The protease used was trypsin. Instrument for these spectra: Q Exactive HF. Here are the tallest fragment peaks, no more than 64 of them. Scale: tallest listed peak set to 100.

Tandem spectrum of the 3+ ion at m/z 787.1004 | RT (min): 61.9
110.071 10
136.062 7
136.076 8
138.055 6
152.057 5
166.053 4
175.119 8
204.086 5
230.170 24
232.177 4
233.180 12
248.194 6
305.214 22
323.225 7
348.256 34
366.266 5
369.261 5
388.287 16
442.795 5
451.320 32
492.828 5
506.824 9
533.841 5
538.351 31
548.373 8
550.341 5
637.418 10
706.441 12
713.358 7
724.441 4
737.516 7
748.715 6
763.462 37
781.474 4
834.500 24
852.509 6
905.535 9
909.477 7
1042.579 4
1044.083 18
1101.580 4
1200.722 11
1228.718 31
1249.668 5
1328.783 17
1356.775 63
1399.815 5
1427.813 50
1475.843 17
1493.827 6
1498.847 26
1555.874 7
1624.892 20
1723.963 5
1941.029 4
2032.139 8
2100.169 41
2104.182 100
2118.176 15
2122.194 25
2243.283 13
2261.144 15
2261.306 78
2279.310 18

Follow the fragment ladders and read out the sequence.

The neutral mass of the precursor (m/z 787.1004, 3+) is 2358.279 Da.

y ions read from the C-terminal end; the starting point is water plus a proton (19.018):
y1 451.320: +432.302 = K(+304.21)
y2 538.351: +87.031 = S
y3 637.418: +99.067 = V
From the last y ion up to MH+: 1721.87 = an unassigned stretch

Take a proton (1.007) as the start and read the b series from the N-terminus:
b1 737.516: +736.509 = K(+304.21) with the terminal +304.21
b 1228.718: +491.202 = an unassigned stretch
b 1356.775: +128.057 = Q
b 1427.813: +71.038 = A
b 1498.847: +71.034 = A
b 1555.874: +57.027 = G

Joining the ladders at b 1555.874 and y 637.418: 167.00 = S(+79.97)

These singly charged ions give only part of the sequence: (tmtpro)-K(tmtpro){491.202}QAAGS(ph)VSK(tmtpro).

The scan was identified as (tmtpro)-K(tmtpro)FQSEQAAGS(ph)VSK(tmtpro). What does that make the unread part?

FQSE weighs 491.202, for the gap of 491.202.
Whole peptide: calculated 2358.277 Da, measured 2358.279.

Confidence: firm
Peak labels: y1 at 451.320 | y2 at 538.351 | y3 at 637.418 | b1 at 737.516 | b1^2+ at 369.261 | b2^2+ at 442.795 | b3^2+ at 506.824 | b4^2+ at 550.341 | b5 at 1228.718 | b6 at 1356.775 | b7 at 1427.813 | b8 at 1498.847 | b9 at 1555.874 | y4-98 at 706.441 | y5-98 at 763.462 | y6-98 at 834.500 | y7-98 at 905.535 | y10-98 at 1249.668 | b10-98 at 1624.892 | b11-98 at 1723.963 | a5 at 1200.722 | a6 at 1328.783 | a7 at 1399.815 | intact tag at 305.214